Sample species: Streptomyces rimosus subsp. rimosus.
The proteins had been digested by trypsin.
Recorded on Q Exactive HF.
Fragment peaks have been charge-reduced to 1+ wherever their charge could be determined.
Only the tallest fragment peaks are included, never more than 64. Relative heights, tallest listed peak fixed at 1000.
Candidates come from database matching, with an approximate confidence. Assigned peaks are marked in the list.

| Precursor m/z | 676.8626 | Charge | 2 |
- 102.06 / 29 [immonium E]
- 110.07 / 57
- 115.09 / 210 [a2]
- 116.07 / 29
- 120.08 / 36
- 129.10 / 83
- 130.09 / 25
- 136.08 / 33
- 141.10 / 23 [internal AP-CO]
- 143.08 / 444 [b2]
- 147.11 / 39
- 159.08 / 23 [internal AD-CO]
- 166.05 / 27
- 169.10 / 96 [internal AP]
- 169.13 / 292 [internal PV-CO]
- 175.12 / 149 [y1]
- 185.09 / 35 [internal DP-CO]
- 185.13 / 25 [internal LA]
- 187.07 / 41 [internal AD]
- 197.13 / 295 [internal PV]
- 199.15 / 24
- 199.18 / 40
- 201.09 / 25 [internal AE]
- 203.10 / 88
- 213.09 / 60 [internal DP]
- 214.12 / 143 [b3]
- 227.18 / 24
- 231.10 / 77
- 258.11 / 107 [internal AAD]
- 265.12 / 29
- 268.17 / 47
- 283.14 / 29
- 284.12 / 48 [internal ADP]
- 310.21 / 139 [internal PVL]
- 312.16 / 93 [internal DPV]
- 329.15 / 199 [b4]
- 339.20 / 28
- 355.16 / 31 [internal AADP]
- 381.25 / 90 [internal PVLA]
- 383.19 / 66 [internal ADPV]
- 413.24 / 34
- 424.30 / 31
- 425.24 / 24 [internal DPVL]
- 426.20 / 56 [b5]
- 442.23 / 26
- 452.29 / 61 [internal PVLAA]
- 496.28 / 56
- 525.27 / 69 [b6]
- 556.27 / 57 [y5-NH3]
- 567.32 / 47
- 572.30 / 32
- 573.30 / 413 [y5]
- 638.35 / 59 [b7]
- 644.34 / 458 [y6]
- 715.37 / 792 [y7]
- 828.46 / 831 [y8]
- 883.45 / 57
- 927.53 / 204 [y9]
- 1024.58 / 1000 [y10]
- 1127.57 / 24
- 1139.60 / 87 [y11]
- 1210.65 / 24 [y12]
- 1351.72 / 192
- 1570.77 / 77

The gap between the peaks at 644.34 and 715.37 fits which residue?
Observed difference: 71.03. Matching residue: alanine (A). Residue mass: 71.04.

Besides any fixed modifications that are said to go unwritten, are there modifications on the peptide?
None to report.

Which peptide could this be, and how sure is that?
#1 AAADPVLAAPTAER (very high)

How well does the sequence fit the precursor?
The expected m/z is 676.8621, making the error +0.8 ppm.